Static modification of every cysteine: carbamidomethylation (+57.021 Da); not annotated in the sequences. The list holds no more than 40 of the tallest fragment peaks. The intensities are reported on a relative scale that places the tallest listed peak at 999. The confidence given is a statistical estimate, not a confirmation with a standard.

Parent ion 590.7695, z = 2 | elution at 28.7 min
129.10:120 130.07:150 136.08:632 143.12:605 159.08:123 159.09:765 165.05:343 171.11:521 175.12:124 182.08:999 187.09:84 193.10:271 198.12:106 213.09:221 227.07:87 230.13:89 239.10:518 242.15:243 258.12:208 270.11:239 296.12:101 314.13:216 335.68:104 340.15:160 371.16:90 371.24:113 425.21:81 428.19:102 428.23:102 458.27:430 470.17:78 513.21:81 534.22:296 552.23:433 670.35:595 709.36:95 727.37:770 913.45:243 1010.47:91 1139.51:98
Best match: AVAWSNPDTGY
How sure: 99%
PTMs: none
Matched intensity: 59%
Cleavages seen: 7 of 10
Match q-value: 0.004
Specificity: one end was not made by the enzyme
Residues whose order the peaks leave open: A1-V2, S5-N6, P7-D8
Fragment assignments:
- 182.08: y1
- 159.09: imm W
- 136.08: imm Y
- 143.12: a2
- 171.11: b2
- 239.10: y2
- 552.23: y5
- 534.22: y5-H2O
- 242.15: b3
- 213.09: int PD
- 314.13: int PDT
- 258.12: int AW
- 340.15: y3
- 159.08: int TG
- 428.23: b4
- 296.12: int PDT-H2O
- 371.16: int PDTG
- 230.13: int AW-CO

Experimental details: The sample material stems from Legionella pneumophila. Proteolysis was carried out with trypsin. Acquisition details: instrument Q Exactive, fragmentation HCD.